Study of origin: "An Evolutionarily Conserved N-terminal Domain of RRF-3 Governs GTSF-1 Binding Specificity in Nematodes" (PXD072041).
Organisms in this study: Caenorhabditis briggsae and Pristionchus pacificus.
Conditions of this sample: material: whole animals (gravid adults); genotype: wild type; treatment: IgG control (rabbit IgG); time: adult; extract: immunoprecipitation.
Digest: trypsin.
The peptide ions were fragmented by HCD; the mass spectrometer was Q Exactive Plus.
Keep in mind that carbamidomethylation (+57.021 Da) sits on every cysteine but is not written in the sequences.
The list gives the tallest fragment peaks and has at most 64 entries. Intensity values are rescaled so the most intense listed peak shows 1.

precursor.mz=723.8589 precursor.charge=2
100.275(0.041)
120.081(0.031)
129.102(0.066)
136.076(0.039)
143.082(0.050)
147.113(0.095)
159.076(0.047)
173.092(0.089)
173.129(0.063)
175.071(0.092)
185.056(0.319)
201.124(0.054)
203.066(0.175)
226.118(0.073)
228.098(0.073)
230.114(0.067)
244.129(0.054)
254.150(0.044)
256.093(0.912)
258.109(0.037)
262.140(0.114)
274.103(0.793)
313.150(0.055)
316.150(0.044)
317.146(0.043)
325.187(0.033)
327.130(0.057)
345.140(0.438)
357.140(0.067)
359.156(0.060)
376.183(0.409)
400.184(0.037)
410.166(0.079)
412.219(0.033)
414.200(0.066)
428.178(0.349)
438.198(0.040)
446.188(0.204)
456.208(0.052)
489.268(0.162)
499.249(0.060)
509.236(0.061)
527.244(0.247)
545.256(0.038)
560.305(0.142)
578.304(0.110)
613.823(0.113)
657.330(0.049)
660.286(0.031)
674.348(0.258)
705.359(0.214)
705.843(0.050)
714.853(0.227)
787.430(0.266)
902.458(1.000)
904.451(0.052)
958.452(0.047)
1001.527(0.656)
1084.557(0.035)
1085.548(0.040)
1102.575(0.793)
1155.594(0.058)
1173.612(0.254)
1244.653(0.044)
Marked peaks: 129.10 is y1-H2O; 143.08 is int. AA; 147.11 is y1; 159.08 is int. SA; 173.09 is int. AT; 173.13 is int. TV-CO; 175.07 is a2; 185.06 is b2-H2O; 201.12 is int. TV; 203.07 is b2; 230.11 is int. SAA; 244.13 is y2-H2O; 256.09 is b3-H2O; 262.14 is y2; 274.10 is b3; 316.15 is int. TVD; 317.15 is a4; 327.13 is b4-H2O; 345.14 is b4; 359.16 is y3-NH3; 376.18 is y3; 414.20 is int. DLNA; 428.18 is b5-H2O; 446.19 is b5; 489.27 is y4; 527.24 is b6-H2O; 545.26 is b6; 560.31 is y5; 578.30 is y11-H2O++; 613.82 is y12-H2O++; 660.29 is b7; 674.35 is y6; 714.85 is p-H2O++; 787.43 is y7; 902.46 is y8; 958.45 is b10; 1001.53 is y9; 1084.56 is y10-H2O; 1085.55 is y10-NH3; 1102.58 is y10; 1155.59 is y11-H2O; 1173.61 is y11; 1244.65 is y12
Shortlist:
- DSAATVDLNAINDK (confidence 99%)
PTMs: none | Molecular formula: C59H99N17O25 | Calculated mass: 1445.6998 Da | Intensity explained: 88% | Cleavages seen: 12 of 13 | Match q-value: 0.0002 | Source protein: Uncharacterized protein (WBGene00104946, A0A8R1YFW3) | Order not fixed by the main ion series: D1-S2